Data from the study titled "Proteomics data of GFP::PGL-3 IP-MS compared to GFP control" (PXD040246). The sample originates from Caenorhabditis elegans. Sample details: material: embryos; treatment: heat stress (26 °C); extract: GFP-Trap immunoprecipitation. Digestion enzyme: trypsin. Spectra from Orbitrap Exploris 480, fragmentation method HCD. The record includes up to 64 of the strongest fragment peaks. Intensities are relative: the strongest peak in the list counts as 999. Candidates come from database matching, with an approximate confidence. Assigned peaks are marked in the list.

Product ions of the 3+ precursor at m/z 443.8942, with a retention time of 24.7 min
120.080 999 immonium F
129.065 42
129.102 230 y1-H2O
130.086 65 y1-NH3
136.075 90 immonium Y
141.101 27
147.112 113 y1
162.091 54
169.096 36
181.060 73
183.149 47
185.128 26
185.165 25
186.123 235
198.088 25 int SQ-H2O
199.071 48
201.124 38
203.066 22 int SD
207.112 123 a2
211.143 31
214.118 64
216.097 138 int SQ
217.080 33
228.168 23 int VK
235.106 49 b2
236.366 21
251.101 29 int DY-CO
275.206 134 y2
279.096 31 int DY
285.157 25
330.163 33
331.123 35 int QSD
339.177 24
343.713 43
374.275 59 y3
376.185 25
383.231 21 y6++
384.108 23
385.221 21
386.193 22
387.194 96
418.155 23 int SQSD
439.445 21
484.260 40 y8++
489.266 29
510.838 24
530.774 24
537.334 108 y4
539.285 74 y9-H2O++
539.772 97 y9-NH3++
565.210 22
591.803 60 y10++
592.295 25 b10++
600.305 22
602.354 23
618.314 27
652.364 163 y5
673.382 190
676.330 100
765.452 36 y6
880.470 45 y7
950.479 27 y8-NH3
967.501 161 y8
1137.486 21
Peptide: FSQSDIDYVKK, 0.99
Monoisotopic mass: 1328.6612 Da; Precursor error: -0.3 ppm; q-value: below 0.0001; Protein match: Nicotinate phosphoribosyltransferase (nprt-1, Q95XX1); Species: Caenorhabditis elegans; Precursor neutral mass: 1328.661 Da; Order not fixed by the main ion series: none